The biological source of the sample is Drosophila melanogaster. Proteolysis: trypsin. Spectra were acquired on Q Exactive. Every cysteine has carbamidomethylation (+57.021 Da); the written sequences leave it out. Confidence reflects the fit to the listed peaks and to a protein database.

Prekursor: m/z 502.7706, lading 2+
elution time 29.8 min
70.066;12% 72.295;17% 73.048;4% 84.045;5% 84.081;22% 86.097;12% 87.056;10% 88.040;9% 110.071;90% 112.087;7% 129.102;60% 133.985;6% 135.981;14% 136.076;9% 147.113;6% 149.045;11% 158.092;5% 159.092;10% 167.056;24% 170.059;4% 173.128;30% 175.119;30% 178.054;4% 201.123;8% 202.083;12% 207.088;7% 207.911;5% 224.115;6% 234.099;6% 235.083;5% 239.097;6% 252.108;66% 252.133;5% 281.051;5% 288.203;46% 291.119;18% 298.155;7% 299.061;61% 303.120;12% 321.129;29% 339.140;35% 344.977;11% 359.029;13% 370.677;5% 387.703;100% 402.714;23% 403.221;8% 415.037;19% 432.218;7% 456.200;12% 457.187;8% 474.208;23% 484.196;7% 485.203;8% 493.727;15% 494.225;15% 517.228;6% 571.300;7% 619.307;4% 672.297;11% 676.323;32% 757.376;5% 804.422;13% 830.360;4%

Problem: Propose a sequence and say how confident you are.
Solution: SLKGSEDIR
Assignment confidence: 98%

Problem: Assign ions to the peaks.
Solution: 84.05 (imm. E-18), 84.08 (imm. K-17), 86.10 (imm. L/I), 88.04 (imm. D), 112.09 (imm. R-17), 158.09 (y1-17), 173.13 (a2), 175.12 (y1), 201.12 (b2), 288.20 (y2), 402.71 (y7(2+)), 619.31 (y5), 676.32 (y6), 804.42 (y7)

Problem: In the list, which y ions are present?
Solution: y1, y2, y5, y6 and y7.

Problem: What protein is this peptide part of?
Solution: Mf5 protein (Mf, Q9VFC7), residues 28 to 36; number of other genes with the same peptide: 1.

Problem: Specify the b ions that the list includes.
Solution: b2.

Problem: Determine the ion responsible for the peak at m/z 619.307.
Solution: At m/z 619.307 the ion is y5, which denotes the last 5 residues (SEDIR), charge 1+.